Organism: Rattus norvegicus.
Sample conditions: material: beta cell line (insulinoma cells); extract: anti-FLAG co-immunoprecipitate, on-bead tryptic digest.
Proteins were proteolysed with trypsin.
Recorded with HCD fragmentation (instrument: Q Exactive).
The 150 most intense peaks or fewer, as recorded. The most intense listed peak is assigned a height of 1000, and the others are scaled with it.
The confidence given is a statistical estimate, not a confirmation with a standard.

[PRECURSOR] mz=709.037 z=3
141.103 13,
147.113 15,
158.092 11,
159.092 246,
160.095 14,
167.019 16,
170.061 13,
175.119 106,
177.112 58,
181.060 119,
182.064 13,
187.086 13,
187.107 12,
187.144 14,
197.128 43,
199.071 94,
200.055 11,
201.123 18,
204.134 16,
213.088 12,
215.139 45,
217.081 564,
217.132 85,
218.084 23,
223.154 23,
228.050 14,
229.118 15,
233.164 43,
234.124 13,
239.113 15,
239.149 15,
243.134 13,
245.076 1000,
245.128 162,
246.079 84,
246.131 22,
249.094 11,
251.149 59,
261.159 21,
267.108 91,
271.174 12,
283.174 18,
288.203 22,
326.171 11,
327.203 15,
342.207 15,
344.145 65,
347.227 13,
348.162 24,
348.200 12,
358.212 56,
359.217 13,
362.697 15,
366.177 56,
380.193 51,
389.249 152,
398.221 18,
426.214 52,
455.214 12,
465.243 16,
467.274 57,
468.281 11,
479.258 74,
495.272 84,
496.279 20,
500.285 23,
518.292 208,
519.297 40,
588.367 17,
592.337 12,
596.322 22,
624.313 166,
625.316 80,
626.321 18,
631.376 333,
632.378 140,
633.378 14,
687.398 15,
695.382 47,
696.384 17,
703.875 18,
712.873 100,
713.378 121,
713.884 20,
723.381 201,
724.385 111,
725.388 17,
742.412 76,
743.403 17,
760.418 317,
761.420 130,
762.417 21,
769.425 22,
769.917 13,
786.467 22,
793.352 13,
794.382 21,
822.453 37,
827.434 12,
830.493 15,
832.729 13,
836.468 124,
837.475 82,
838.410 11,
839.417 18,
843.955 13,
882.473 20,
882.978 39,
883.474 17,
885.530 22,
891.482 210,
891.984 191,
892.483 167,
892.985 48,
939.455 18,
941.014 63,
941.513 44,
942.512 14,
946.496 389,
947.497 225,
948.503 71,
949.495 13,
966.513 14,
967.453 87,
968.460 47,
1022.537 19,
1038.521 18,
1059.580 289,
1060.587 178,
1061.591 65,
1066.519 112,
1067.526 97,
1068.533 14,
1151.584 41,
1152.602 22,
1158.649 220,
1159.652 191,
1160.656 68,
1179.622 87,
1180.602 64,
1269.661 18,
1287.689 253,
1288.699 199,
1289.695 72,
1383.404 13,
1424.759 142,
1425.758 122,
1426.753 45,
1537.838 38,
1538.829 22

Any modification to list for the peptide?
None.

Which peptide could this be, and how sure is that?
1) DEVPFLHEVLWELETLR: 99%

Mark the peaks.
y1 +R: 175.119
y2 +L: 288.203
y3 +T: 389.249
y4 +E: 518.292
y5 +L: 631.376
y6 +E: 760.418
y7 +W: 946.496
y8 +L: 1059.580
y9 +V: 1158.649
y10 +E: 1287.689
y11 +H: 1424.759
y11^2: 712.873
y12 +L: 1537.838
y12^2: 769.425
y14^2 +PF: 891.482
y15^2 +V: 941.014
b2 +DE: 245.076
b3 +V: 344.145
b7: 838.410
b8 +E: 967.453
b9 +V: 1066.519
y1-NH3: 158.092
y2-NH3: 271.174
y4-H2O: 500.285
y6-H2O: 742.412
y7-NH3^2: 465.243
y11-H2O^2: 703.875
y14-H2O^2: 882.473
a2: 217.081
a8: 939.455
a9: 1038.521
internal-TL-CO: 187.144
internal-VP: 197.128
internal-EV-CO: 201.123
internal-TL: 215.139
internal-PF-CO: 217.132
internal-LH-CO: 223.154
internal-EV: 229.118
internal-FL-CO: 233.164
internal-HE-CO: 239.113
internal-EL: 243.134
internal-PF: 245.128
internal-LH: 251.149
internal-FL: 261.159
internal-HE: 267.108
internal-EVP: 326.171
internal-PFL: 358.212
internal-HEV: 366.177
internal-LHE: 380.193
internal-FLH: 398.221
internal-LHEV: 479.258
internal-PFLH: 495.272
internal-PFLHE: 624.313
internal-PFLHEV: 723.381
Imm-W: 159.092
Imm-W+i: 160.095
a2+i: 218.084
b2+i: 246.079
internal-PF+i: 246.131
internal-PFL+i: 359.217
internal-PFLH+i: 496.279
y4+i: 519.297
internal-PFLHE+i: 625.316
internal-PFLHE+2i: 626.321
y5+i: 632.378
y5+2i: 633.378
y11^2+i: 713.378
y11^2+2i: 713.884
internal-PFLHEV+i: 724.385
internal-PFLHEV+2i: 725.388
y6+i: 761.420
y6+2i: 762.417
y14-H2O^2+i: 882.978
y14-H2O^2+2i: 883.474
y14^2+i: 891.984
y14^2+2i: 892.483
y14^2+3i: 892.985
y15^2+i: 941.513
y7+i: 947.497
y7+2i: 948.503
b8+i: 968.460
y8+i: 1060.587
y8+2i: 1061.591
b9+i: 1067.526
b9+2i: 1068.533
y9+i: 1159.652
y9+2i: 1160.656
y10+i: 1288.699
y10+2i: 1289.695
y11+i: 1425.758
y11+2i: 1426.753
y12+i: 1538.829

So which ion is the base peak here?
That's b2 at m/z 245.076, in other words the first 2 residues (DE), charge 1+.

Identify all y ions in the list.
y1, y2, y3, y4, y5, y6, y7, y8, y9, y10, y11, y12, y14 and y15.